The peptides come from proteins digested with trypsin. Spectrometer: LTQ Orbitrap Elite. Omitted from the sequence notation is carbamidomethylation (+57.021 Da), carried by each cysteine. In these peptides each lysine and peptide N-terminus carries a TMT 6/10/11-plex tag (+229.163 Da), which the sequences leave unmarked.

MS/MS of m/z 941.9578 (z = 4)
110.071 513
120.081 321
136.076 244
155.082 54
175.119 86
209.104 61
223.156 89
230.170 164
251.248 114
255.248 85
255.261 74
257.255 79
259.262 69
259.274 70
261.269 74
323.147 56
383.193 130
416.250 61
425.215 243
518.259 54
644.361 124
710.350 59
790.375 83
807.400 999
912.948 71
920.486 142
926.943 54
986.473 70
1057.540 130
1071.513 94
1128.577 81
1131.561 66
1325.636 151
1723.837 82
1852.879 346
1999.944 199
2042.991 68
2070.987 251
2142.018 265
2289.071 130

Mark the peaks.
110.071	H immonium
120.081	F immonium
136.076	Y immonium
155.082	internal PG
175.119	y1
209.104	internal AH
230.170	whole tag
323.147	internal NAH
383.193	internal PGLD
416.250	b1
425.215	y3
518.259	b11+++
644.361	b3
710.350	y6
790.375	y7-NH3
807.400	y7
920.486	y8
926.943	b14++
1057.540	y9
1071.513	b17++
1128.577	y10
1131.561	b7
1325.636	b9
1723.837	b13
1852.879	b14
1999.944	b15
2042.991	a16
2070.987	b16
2142.018	b17
2289.071	b18

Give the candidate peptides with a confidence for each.
WIDTDRDGHINGNEFAAFYANAHIPGLDYSR
Confidence in the match: 99%

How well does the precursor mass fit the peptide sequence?
With a calculated m/z of 941.9565, the error comes to +1.3 ppm.

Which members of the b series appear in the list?
b1, b3, b7, b9, b11, b13, b14, b15, b16, b17 and b18.

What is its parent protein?
EF-hand domain-containing protein (MGAL_10B011528, A0A8B6BJ02), residues 57 to 87 (shared; other genes: 1).